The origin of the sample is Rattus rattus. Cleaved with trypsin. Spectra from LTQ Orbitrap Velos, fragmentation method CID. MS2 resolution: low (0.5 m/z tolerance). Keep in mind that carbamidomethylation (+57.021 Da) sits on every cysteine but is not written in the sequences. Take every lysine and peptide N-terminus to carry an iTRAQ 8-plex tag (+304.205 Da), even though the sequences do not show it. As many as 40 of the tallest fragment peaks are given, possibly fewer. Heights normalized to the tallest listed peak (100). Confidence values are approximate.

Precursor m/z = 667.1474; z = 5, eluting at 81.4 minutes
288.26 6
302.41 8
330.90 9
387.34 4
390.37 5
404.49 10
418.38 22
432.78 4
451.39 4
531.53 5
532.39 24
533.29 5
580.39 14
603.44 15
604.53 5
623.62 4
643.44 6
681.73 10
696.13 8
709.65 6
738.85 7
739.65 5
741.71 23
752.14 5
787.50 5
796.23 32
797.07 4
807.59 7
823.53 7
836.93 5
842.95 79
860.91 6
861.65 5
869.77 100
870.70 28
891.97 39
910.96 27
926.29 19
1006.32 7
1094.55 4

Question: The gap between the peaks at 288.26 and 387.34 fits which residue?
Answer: That is a gap of 99.08, so it matches valine (V) (residue mass 99.07).

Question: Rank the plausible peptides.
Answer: INAGFGDDLNCIFNDDNAEKLVLR (firm)

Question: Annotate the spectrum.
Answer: 288.26 [y2] | 302.41 [b3++] | 330.90 [b4++] | 387.34 [y3] | 390.37 [a1] | 404.49 [b5++] | 418.38 [b1] | 531.53 [y6++] | 532.39 [b2] | 533.29 [b2 13C] | 580.39 [y12+++] | 603.44 [b3] | 604.53 [b3 13C] | 643.44 [b4-NH3] | 681.73 [y9++] | 741.71 [b11++] | 796.23 [y11++] | 807.59 [b5] | 869.77 [y12++] | 926.29 [y13++] | 1006.32 [y14++] | 1094.55 [b8]

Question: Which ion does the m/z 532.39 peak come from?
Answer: At m/z 532.39: b2, corresponding to the first 2 residues (IN), charge 1+.